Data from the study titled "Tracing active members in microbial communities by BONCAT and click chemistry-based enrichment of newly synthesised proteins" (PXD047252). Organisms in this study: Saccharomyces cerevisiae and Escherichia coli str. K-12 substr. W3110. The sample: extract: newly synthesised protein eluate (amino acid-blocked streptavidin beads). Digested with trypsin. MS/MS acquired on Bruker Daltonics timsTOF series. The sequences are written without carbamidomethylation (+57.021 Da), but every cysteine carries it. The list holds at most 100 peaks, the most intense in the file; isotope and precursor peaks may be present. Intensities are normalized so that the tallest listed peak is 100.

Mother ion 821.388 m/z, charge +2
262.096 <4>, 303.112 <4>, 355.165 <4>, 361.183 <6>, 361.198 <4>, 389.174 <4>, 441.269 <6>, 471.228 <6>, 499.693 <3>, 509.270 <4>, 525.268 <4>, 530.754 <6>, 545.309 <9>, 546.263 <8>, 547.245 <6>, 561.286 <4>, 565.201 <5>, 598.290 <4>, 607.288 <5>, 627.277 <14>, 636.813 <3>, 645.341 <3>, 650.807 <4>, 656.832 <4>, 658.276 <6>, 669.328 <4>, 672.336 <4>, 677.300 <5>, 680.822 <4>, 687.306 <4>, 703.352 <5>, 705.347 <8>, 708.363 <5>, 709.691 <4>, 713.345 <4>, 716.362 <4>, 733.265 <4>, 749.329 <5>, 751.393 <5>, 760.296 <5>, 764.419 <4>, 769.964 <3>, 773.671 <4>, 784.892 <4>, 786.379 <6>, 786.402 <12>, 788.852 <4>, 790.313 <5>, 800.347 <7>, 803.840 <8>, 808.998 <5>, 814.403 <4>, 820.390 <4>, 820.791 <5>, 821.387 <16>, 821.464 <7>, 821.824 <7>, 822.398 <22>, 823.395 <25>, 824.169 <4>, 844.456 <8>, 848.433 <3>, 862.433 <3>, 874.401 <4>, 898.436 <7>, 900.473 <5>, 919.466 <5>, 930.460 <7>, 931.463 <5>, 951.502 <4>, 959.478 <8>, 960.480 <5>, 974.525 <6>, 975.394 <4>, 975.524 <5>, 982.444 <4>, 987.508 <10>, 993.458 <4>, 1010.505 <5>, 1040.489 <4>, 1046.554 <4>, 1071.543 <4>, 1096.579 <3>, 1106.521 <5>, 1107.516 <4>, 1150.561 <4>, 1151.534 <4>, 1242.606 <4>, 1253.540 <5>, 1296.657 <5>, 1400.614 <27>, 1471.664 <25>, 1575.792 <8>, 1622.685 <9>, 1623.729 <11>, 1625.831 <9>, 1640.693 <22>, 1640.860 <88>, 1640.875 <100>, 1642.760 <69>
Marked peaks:
- 361.183: y3
- 545.309: y5
- 844.456: y8
- 959.478: y9
- 1106.521: y10
- 1253.540: y11
- 627.277: y11++
- 1400.614: y12
- 1471.664: y13
- 471.228: y9-H2O++
- 821.387: precursor++
- 960.480: y9 isotope
- 1107.516: y10 isotope
Leading candidate: AVAFM[Oxidation]M[Oxidation]DDALLAGER, very likely
Mods: oxidation on M5 and oxidation on M6
Intensity explained: 16%
Protein's organism: Escherichia coli
Measured neutral mass: 1640.761 Da
Order not shown by the fragments: A1-V2, D8-L10, L11-A12, G13-R15